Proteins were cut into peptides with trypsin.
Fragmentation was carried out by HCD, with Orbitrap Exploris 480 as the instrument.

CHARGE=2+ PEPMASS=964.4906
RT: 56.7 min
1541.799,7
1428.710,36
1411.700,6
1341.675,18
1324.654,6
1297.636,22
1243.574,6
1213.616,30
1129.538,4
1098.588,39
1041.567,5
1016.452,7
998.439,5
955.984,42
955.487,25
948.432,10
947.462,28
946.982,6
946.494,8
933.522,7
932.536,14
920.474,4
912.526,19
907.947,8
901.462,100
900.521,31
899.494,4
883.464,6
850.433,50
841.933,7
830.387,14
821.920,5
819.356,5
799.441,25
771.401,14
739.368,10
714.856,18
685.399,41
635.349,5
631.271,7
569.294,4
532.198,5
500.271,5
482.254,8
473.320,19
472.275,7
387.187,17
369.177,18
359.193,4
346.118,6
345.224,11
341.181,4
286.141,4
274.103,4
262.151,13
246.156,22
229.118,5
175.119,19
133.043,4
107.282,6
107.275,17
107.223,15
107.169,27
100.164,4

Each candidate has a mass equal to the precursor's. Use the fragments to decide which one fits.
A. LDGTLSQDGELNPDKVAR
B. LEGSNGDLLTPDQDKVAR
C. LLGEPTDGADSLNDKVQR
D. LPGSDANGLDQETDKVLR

Choose A, LDGTLSQDGELNPDKVAR. b and y ions with a match: 26 for A, 8 for B, 2 for C and 2 for D.

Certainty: 0.99
Matched peaks: 175.12: y1 | 229.12: b2 | 246.16: y2 | 274.10: int. DGT | 286.14: b3 | 341.18: int. PDK | 345.22: y3 | 359.19: a4 | 369.18: b4-H2O | 387.19: b4 | 472.28: a5 | 473.32: y4 | 500.27: b5 | 569.29: b6-H2O | 685.40: y6 | 714.86: y13++ | 771.40: y14++ | 799.44: y7 | 821.92: y15++ | 830.39: b8 | 850.43: y16++ | 907.95: y17++ | 912.53: y8 | 955.49: parent-H2O++ | 955.98: parent-H2O++ isotope | 998.44: b10-H2O | 1016.45: b10 | 1041.57: y9 | 1098.59: y10 | 1129.54: b11 | 1213.62: y11 | 1243.57: b12 | 1324.65: y12-NH3 | 1341.68: y12 | 1428.71: y13 | 1541.80: y14